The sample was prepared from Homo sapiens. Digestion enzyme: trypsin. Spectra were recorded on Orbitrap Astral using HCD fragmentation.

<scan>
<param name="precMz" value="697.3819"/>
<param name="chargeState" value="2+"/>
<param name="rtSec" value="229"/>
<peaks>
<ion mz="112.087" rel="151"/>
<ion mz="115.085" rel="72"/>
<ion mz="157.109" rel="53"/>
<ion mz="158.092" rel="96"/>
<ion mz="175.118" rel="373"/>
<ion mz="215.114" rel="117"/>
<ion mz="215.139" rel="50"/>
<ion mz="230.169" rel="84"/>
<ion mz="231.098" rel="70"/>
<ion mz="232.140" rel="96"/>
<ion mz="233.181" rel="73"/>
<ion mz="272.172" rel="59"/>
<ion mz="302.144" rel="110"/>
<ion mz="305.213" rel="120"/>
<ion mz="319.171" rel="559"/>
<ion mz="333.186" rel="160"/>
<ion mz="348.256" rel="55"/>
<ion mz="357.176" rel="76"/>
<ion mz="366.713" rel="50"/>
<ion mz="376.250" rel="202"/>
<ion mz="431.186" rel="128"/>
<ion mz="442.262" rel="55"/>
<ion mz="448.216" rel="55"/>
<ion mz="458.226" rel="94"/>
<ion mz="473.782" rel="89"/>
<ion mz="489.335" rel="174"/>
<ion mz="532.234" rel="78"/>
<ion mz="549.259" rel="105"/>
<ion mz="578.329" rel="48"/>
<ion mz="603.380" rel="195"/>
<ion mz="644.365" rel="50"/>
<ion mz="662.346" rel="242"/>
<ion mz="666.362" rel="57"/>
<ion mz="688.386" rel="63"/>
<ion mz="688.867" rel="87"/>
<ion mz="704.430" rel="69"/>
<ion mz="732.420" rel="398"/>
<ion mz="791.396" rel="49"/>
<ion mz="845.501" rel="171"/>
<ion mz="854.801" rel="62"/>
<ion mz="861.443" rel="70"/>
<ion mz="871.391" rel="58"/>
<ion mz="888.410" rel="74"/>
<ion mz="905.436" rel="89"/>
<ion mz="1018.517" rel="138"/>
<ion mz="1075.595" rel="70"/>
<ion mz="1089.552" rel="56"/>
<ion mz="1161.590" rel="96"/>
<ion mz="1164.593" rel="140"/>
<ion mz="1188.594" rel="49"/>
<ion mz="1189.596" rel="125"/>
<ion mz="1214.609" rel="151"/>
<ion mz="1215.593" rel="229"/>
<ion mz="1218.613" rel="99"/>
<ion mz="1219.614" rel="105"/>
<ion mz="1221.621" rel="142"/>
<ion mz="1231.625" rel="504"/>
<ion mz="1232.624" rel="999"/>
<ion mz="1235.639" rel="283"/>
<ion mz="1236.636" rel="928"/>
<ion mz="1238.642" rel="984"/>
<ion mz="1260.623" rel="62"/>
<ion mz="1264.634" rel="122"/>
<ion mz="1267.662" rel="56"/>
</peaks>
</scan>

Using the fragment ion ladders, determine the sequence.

With a charge of 2+, the precursor at m/z 697.3819 amounts to 1392.749 Da as a neutral molecule.

From the C-terminus, the y series, with water plus one proton (19.018) as its origin:
y1 175.118: +156.100 = R
y2 232.140: +57.022 = G
y3 319.171: +87.031 = S
y4 448.216: +129.045 = E
y5 549.259: +101.043 = T
y6 662.346: +113.087 = L/I
y7 791.396: +129.050 = E
y8 905.436: +114.040 = N
y9 1018.517: +113.081 = L/I
Between the last y ion and the whole peptide (MH+): 375.24 = A with the terminal +304.21

Beginning at a proton (1.007), read the b ions from the N-terminus:
b1 376.250: +375.243 = A with the terminal +304.21
b2 489.335: +113.085 = L/I
b3 603.380: +114.045 = N
b4 732.420: +129.040 = E
b5 845.501: +113.081 = L/I
b7 1075.595: +230.094 = possibly E + T, or M + V (order not shown)
From the end of the b ladder to the whole peptide (MH+, less water): 300.15 = residues not identified by this step

Record: peptide (+304.21)-ALNEITESGR, matched; mass 1392.753 Da, calculated. Note that the steps do not separate L from I.

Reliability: 99%
Fragment matches:
- 175.12: y1+
- 232.14: y2+
- 319.17: y3+
- 448.22: y4+
- 549.26: y5+
- 662.35: y6+
- 791.40: y7+
- 905.44: y8+
- 1018.52: y9+
- 376.25: b1+
- 489.34: b2+
- 603.38: b3+
- 732.42: b4+
- 845.50: b5+
- 1075.60: b7+
- 157.11: y1-H2O+
- 158.09: y1-NH3+
- 215.11: y2-NH3+
- 302.14: y3-NH3+
- 431.19: y4-NH3+
- 532.23: y5-NH3+
- 888.41: y8-NH3+
- 348.26: a1+
- 704.43: a4+
- 688.39: precursor-H2O++
- 688.87: precursor-NH3++
- 357.18: internal LNE
- 458.23: internal NEIT
- 112.09: imm(R-NH3)
- 305.21: cleaved tag